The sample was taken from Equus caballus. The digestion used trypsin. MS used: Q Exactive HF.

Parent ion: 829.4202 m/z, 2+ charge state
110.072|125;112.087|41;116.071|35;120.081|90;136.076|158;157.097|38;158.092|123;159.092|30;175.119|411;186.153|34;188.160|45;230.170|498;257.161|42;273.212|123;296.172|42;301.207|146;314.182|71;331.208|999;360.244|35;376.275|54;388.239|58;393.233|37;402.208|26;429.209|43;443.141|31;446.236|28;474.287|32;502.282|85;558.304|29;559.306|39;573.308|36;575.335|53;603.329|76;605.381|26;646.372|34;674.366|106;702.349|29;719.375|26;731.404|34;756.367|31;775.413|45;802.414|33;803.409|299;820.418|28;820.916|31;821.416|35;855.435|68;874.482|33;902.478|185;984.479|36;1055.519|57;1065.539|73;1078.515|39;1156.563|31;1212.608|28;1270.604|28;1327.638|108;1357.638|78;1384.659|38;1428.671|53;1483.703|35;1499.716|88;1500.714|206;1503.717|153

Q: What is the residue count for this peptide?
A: 13 residues long.

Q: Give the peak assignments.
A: {"331.208": "y3", "230.170": "whole tag", "175.119": "y1", "803.409": "b6", "902.478": "b7", "136.076": "immonium Y", "301.207": "b1", "158.092": "y1-NH3", "273.212": "a1", "1327.638": "b10", "674.366": "b5", "120.081": "immonium F", "502.282": "b3", "1357.638": "y12", "603.329": "b4", "1065.539": "b8", "314.182": "y3-NH3", "855.435": "y7", "388.239": "b2", "1055.519": "y9", "575.335": "a4", "775.413": "a6", "429.209": "y4-NH3", "257.161": "y2-NH3", "112.087": "immonium R-NH3", "157.097": "internal GV", "1384.659": "b11", "984.479": "y8", "360.244": "a2", "821.416": "precursor-NH3^2 isotope", "646.372": "a5", "874.482": "a7", "474.287": "a3", "820.916": "precursor-NH3^2", "756.367": "y6", "1156.563": "y10", "1270.604": "y11", "820.418": "precursor-H2O^2", "446.236": "y4", "1212.608": "b9"}

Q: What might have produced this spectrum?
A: [+229.1629]-ASNTAEVYFDGVR
ID confidence: 0.99
Lower-ranked matches: none